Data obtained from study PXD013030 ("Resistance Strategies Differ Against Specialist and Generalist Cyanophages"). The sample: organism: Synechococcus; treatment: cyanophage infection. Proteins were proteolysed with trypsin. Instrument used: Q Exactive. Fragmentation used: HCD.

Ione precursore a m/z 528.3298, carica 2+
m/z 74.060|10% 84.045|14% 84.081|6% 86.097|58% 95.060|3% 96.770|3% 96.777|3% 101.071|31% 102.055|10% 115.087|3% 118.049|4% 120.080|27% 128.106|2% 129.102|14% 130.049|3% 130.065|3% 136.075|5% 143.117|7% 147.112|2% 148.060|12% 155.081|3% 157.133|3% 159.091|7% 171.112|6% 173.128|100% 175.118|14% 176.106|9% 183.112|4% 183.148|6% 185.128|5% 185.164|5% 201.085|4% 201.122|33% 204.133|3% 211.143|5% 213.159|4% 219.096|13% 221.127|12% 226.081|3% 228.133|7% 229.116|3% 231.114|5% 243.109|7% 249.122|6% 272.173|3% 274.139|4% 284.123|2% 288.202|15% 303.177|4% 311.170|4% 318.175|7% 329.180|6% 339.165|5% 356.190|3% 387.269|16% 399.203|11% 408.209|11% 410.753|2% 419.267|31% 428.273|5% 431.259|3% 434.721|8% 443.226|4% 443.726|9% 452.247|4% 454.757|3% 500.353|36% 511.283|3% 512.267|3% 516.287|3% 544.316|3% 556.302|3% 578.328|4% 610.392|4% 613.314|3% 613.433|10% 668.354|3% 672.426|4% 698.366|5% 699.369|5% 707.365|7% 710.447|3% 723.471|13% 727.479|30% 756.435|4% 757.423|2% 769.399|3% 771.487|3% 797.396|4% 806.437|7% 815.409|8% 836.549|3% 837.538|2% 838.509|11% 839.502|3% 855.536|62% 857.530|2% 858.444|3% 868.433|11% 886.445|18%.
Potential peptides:
* TVQNILVLR	99%
Mods: none | Chemical formula: C47H86N14O13 | Theoretical neutral mass: 1054.6499 Da | Precursor error: -4.6 ppm | Explained intensity: 53% | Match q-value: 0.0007 | Observed mass: 1054.645 Da | Peptide ends: one end was not made by the enzyme
Identified fragments: 74.06 (a1) | 84.05 (immonium Q-NH3) | 86.10 (immonium L/I) | 101.07 (immonium Q) | 173.13 (a2) | 175.12 (y1) | 183.11 (b2-H2O) | 185.16 (LV-CO internal) | 201.12 (b2) | 213.16 (LV internal) | 228.13 (VQ internal) | 243.11 (QN internal) | 288.20 (y2) | 311.17 (b3-H2O) | 329.18 (b3) | 356.19 (QNI internal) | 387.27 (y3) | 428.27 (y7²⁺) | 443.23 (b4) | 500.35 (y4) | 556.30 (b5) | 613.43 (y5) | 710.45 (y6-NH3) | 727.48 (y6) | 838.51 (y7-NH3) | 855.54 (y7)